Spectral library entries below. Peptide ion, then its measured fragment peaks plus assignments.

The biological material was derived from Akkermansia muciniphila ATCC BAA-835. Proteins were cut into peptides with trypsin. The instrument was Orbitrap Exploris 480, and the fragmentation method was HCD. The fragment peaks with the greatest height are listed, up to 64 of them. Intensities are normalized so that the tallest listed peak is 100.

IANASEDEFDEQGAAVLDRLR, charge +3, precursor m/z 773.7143
104.053 25
110.071 6
120.081 9 immonium F
129.102 18
136.075 9
157.134 28 a2
158.093 13 y1-NH3
175.119 8 y1
185.129 29 b2
186.087 21 AN internal
257.125 7 ANA internal
299.172 24 b3
355.163 7
370.208 8 b4
444.305 14 y3
445.295 6
488.183 7
549.820 6 y10(2+)
614.345 33 y11(2+)
667.839 5
671.857 11 y12(2+)
687.418 9
730.434 7
745.399 23 y13(2+)
762.327 11
780.333 10
800.502 7
809.914 34 y14(2+)
811.455 8
811.957 13
867.428 42 y15(2+)
868.968 10
869.472 14
905.000 10
922.949 9 y16-H2O(2+)
931.949 43 y16(2+)
961.515 6
962.014 10
962.520 13
966.454 7 y17-H2O(2+)
975.464 100 y17(2+)
1010.989 47 y18(2+)
1015.978 5
1016.474 8 b19(2+)
1019.037 9
1019.530 20
1046.534 7
1054.560 10
1055.052 19
1055.545 29
1057.644 6
1059.486 16 y19-NH3(2+)
1068.013 63 y19(2+)
1068.993 34
1069.477 9
1082.060 6
1090.083 6
1090.573 21
1095.018 14 y20-NH3(2+)
1103.531 39 y20(2+)
1104.999 7
1109.020 8
1156.095 7
1156.585 11
Confidence in the match: 99%

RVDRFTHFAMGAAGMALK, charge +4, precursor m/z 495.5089
101.071 3 GA-CO internal
104.053 20 immonium M
110.071 6 immonium H
115.087 2 AA-CO internal
120.081 53 b2-NH3(2+)
129.066 3 GA internal
129.102 12 y1-H2O
130.087 5 y1-NH3
143.082 4 AA internal
147.113 7 y1
187.145 3
189.069 3 MG internal
200.103 2 GAA internal
260.107 11 AMG internal
260.197 7 y2
295.500 7
304.832 5 b7(3+)
331.145 4 AMGA internal
331.232 9 y3
344.522 8
353.854 20 b8(3+)
368.200 7
377.533 16 b9(3+)
416.235 2
420.738 2
421.223 2
434.733 10
440.220 11 b11(3+)
442.747 19
447.739 4 b7-H2O(2+)
448.230 6 b7-NH3(2+)
448.744 4
456.744 100 b7(2+)
456.829 2
459.207 3
462.276 5 y4
463.901 3 b12(3+)
508.279 4
516.280 12
519.201 2
519.295 23 y5
521.766 3 b8-NH3(2+)
530.278 28 b8(2+)
544.288 2
551.799 11
557.284 3 b9-NH3(2+)
565.796 57 b9(2+)
590.334 23 y6
617.320 5
631.315 9 b10(2+)
634.872 3
645.833 4
651.317 2 b11-NH3(2+)
659.828 37 b11(2+)
661.372 10 y7
681.351 11
695.346 14 b12(2+)
718.393 30 y8
759.377 13 b14(2+)
776.399 4
824.896 3 b15(2+)
846.432 2
849.432 12 y9
920.470 3 y10
Confidence in the match: 99%